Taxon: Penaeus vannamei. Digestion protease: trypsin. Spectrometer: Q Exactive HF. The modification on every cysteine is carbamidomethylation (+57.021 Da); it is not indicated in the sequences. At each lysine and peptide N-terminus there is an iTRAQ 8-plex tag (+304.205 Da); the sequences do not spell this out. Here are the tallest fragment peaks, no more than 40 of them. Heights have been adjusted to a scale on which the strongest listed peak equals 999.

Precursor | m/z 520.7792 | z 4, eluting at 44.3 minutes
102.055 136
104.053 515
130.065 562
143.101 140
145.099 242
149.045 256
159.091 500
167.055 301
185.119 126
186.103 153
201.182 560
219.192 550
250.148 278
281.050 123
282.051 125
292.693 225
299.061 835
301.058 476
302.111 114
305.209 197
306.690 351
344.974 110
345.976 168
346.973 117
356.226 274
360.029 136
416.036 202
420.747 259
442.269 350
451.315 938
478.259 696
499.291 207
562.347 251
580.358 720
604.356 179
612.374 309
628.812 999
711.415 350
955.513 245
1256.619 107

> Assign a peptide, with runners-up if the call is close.
HGIVEDWDLMEK, 99%

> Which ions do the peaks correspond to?
628.812 b(8)++, 451.315 y(1), 580.358 y(2), 478.259 b(6)++, 104.053 imm. M, 159.091 imm. W, 306.690 b(3)++, 442.269 b(1), 612.374 b(3), 250.148 b(2)++, 356.226 b(4)++, 420.747 b(5)++, 562.347 y(2)-H2O, 955.513 b(6), 499.291 b(2), 305.209 cleaved tag, 102.055 imm. E, 302.111 int DW, 1256.619 b(8)

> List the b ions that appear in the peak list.
b1, b2, b3, b4, b5, b6 and b8.